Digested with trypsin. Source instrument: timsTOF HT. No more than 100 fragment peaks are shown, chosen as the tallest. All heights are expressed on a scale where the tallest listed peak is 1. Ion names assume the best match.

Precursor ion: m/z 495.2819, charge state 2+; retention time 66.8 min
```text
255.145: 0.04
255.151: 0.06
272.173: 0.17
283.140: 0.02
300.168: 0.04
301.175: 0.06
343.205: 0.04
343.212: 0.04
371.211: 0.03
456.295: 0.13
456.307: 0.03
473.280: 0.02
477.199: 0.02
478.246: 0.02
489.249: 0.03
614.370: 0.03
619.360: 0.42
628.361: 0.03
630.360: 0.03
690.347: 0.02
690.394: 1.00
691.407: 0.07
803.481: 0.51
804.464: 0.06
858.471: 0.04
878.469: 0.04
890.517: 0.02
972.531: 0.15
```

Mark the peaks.
y2-NH3 255.145, y2 272.173, b2 300.168, y3 343.212, b3 371.211, y4 456.295, y5 619.360, y6 690.394, y7 803.481

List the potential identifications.
WLAYLAPR - 99%

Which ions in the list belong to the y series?
y2, y3, y4, y5, y6 and y7.

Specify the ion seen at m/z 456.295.
That's y4 at m/z 456.295, in other words the last 4 residues (LAPR), charge 1+.

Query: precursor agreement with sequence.
Error in ppm: -0.2 (calculated m/z 495.2820).

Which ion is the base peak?
m/z 690.394 corresponds to y6, i.e. the last 6 residues (AYLAPR), charge 1+.